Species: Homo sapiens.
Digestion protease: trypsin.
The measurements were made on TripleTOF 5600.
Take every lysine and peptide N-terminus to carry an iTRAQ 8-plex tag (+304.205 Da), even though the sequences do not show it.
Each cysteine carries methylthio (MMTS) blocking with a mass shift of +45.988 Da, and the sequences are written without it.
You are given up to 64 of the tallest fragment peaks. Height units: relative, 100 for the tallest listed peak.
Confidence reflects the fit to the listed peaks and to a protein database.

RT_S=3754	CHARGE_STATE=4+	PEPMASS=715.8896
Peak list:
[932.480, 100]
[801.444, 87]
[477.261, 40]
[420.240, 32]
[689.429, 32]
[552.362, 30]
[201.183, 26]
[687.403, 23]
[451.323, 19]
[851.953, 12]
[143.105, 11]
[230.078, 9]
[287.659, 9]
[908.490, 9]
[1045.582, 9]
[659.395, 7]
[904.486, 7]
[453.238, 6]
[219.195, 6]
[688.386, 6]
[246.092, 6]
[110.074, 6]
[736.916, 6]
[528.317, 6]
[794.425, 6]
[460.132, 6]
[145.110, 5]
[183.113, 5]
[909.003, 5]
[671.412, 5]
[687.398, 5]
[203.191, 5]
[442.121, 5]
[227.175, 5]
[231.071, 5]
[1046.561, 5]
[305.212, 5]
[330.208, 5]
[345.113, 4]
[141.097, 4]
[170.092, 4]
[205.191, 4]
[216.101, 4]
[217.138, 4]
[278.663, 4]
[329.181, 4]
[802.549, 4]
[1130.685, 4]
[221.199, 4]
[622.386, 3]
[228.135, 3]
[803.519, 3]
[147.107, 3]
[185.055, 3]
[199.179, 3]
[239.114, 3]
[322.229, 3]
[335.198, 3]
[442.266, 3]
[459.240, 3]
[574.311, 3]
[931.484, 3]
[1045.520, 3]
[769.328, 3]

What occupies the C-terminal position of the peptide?
That is lysine (K).

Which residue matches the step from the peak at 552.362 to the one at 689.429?
The two peaks differ by 137.067; this matches histidine (H), residue mass 137.059.

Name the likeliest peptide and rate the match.
DGPLNMILDDGGDLTNLIHTK
Estimated probability: 0.99

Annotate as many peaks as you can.
imm H 110.074, int(IL-CO) 199.179, int(IL) 227.175, int(LN) 228.135, int(DGG) 230.078, int(HT) 239.114, int(NM) 246.092, tag ion 305.212, int(LTN) 329.181, b1 420.240, int(LTNL) 442.266, y1 451.323, b2 477.261, y2 552.362, b3 574.311, y8 2+ 622.386, y3-H2O 671.412, b4 687.398, y3 689.429, y11 2+ 736.916, y12 2+ 794.425, b5 801.444, y13 2+ 851.953, a6 904.486, y14 2+ 908.490, b6 932.480, b7 1045.582, y7 1130.685

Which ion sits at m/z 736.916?
The ion y11 2+ accounts for m/z 736.916: the last 11 residues (GGDLTNLIHTK), charge 2+.

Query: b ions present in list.
b1, b2, b3, b4, b5, b6 and b7.